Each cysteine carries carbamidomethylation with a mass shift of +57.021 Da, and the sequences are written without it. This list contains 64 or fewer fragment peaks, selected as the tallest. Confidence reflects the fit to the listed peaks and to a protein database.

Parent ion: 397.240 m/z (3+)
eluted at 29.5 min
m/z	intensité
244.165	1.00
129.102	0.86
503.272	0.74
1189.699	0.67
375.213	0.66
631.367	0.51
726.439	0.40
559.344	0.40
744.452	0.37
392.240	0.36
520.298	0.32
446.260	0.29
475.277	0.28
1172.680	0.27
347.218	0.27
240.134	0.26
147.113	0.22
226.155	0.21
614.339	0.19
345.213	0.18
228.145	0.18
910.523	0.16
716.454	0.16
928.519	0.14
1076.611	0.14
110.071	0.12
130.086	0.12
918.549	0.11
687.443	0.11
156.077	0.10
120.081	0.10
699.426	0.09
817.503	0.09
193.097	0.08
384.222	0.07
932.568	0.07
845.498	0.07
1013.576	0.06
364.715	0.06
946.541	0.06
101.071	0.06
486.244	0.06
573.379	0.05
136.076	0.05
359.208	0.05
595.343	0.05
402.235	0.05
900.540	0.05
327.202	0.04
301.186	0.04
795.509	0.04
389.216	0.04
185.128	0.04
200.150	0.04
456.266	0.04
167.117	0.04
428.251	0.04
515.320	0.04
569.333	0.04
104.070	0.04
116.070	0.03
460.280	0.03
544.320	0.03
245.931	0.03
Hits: {"RAFQKLTTPK": "99%"}
Formula: C54H92N16O14; Explained intensity: 73%; Bond coverage: 8 of 9; Observed mass: 1188.698 Da; Order taken from the database: R1-A2
What each peak is:
- immonium Q, 101.071
- immonium F, 120.081
- y1-H2O, 129.102
- y1-NH3, 130.086
- y1, 147.113
- a2, 200.150
- y2-H2O, 226.155
- b2, 228.145
- y2, 244.165
- y3-H2O, 327.202
- y3, 345.213
- a3, 347.218
- b3, 375.213
- y4-H2O, 428.251
- y4, 446.260
- a4, 475.277
- b4-NH3, 486.244
- b4, 503.272
- y5, 559.344
- b5-NH3, 614.339
- b5, 631.367
- y6, 687.443
- a6, 716.454
- b6-H2O, 726.439
- b6, 744.452
- a7, 817.503
- b7, 845.498
- a8, 918.549
- b8, 946.541
- precursor, 1189.699

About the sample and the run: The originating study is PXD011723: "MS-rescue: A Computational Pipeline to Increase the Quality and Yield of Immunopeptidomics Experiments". Sample: Homo sapiens. Immunopeptidomics of the Jurkat T-cell leukemia line, in which HLA class I peptides were isolated after cell lysis with different detergents at concentrations above or below their critical micelle concentration. The data serve to test a computational pipeline that refines peptide-spectrum assignment using the HLA allele binding specificities of the cell line. Detergent lysis, W6/32 anti-HLA class I immunoprecipitation, acid elution, reversed-phase prefractionation pooled into two fractions (odd/even), nano-UPLC-MS/MS on Orbitrap Fusion Lumos, unspecific cleavage, label-free. Experimental condition: strain: Jurkat; material: cells; health: T-cell acute lymphoblastic leukemia; treatment: lysis with Triton X-100; dose: 0.113% (w/v); detergent concentration: high relative to critical micelle concentration; extract: HLA class I immunoprecipitation (W6/32); fraction: pooled odd fractions. Sample preparation did not include digestion with a protease. The instrument was Orbitrap Fusion Lumos.